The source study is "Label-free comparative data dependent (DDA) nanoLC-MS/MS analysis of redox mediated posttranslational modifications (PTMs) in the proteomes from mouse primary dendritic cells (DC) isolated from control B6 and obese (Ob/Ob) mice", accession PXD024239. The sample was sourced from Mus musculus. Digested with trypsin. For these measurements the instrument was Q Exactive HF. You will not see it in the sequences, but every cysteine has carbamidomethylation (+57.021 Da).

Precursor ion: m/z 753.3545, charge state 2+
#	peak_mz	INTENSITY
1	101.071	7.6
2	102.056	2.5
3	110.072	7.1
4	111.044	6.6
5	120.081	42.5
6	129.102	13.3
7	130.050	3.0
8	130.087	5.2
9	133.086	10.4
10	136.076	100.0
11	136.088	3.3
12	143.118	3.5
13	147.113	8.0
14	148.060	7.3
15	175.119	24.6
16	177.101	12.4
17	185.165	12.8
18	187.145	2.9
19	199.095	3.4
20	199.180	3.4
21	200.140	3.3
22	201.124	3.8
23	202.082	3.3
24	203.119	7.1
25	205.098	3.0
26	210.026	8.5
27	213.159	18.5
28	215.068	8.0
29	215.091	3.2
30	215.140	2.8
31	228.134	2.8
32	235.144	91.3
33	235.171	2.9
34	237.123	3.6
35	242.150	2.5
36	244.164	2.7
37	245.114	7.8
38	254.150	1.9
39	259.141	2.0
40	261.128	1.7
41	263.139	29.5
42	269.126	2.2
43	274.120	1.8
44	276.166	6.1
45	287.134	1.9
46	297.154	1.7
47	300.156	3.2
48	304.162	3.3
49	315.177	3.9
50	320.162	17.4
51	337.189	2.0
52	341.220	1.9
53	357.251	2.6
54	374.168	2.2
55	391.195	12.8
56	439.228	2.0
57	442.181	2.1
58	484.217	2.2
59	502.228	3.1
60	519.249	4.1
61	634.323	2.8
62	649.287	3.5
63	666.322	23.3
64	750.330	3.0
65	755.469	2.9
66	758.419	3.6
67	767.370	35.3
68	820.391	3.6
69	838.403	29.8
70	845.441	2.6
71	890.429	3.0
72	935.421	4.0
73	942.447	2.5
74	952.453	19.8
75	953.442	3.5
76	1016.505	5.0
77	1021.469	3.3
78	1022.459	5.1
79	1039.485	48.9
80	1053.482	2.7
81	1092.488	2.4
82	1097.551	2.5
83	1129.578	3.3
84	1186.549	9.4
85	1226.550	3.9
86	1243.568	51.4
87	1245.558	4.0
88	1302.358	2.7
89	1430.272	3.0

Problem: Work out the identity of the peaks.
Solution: 101.071 -> immonium Q; 102.056 -> immonium E; 120.081 -> immonium F; 136.076 -> immonium Y; 175.119 -> y(1)+; 177.101 -> GF-CO internal; 202.082 -> SN internal; 205.098 -> GF internal; 235.144 -> a(2)+; 263.139 -> b(2)+; 287.134 -> y(2)-NH3+; 304.162 -> y(2)+; 320.162 -> b(3)+; 374.168 -> y(3)-NH3+; 391.195 -> y(3)+; 502.228 -> y(4)-NH3+; 519.249 -> y(4)+; 649.287 -> y(5)-NH3+; 666.322 -> y(5)+; 767.370 -> y(6)+; 820.391 -> y(7)-H2O+; 838.403 -> y(7)+; 935.421 -> y(8)-NH3+; 952.453 -> y(8)+; 1021.469 -> y(9)-H2O+; 1022.459 -> y(9)-NH3+; 1039.485 -> y(9)+; 1186.549 -> y(10)+; 1226.550 -> y(11)-NH3+; 1243.568 -> y(11)+

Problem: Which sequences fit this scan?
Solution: YVGFSNATFQSER, 0.99